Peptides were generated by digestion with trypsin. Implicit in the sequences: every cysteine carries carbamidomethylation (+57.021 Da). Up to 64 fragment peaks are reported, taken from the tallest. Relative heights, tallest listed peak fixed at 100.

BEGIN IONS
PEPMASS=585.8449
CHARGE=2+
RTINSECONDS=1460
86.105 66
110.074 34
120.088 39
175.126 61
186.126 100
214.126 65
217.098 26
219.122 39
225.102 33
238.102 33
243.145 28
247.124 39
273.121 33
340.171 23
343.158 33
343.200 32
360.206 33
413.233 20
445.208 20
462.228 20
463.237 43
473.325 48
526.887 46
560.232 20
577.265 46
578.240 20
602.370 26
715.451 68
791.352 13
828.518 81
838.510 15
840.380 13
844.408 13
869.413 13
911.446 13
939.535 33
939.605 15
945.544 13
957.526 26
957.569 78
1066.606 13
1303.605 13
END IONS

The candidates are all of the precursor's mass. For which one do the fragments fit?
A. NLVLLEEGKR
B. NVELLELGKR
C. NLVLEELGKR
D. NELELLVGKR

NVELLELGKR, choice B.

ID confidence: 99%
Fragment ions: [(175.126, "y1"), (186.126, "a2"), (214.126, "b2"), (343.158, "b3"), (343.200, "y3-NH3"), (473.325, "y4"), (602.370, "y5"), (715.451, "y6"), (828.518, "y7"), (939.535, "y8-H2O"), (957.569, "y8")]